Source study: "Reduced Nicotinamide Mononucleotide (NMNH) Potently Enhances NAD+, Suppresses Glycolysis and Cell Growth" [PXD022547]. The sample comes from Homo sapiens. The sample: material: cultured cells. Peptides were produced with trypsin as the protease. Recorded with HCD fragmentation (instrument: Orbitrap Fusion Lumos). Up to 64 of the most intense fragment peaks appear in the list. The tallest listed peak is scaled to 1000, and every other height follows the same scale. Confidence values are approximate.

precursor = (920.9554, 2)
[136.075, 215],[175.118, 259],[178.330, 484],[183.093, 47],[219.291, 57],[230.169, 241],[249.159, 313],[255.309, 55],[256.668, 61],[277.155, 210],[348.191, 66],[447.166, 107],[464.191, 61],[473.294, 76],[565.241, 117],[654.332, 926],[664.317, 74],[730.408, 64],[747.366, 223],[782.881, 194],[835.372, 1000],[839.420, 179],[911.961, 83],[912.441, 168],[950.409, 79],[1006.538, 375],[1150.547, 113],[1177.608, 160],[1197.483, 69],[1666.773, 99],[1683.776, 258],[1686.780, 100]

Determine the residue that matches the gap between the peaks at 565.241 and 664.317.
The residue matching the gap of 99.076 is valine (V), residue mass 99.068.

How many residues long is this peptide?
Number of residues: 14.

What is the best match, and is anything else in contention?
YLAADK(+229.16)DGNVTC(+57.02)ER - secure, 99%

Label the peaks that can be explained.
[(835.372, "y7"), (654.332, "y9^2"), (1006.538, "b7"), (249.159, "a2"), (175.118, "y1"), (230.169, "whole tag"), (747.366, "y11^2"), (136.075, "imm. Y"), (277.155, "b2"), (782.881, "y12^2"), (839.420, "y13^2"), (912.441, "precursor-17^2"), (1177.608, "b9"), (565.241, "y4"), (447.166, "y3-17"), (1666.773, "b13"), (911.961, "precursor-18^2"), (950.409, "y8"), (473.294, "internal DK(+229.16)"), (664.317, "y5"), (348.191, "b3"), (464.191, "y3")]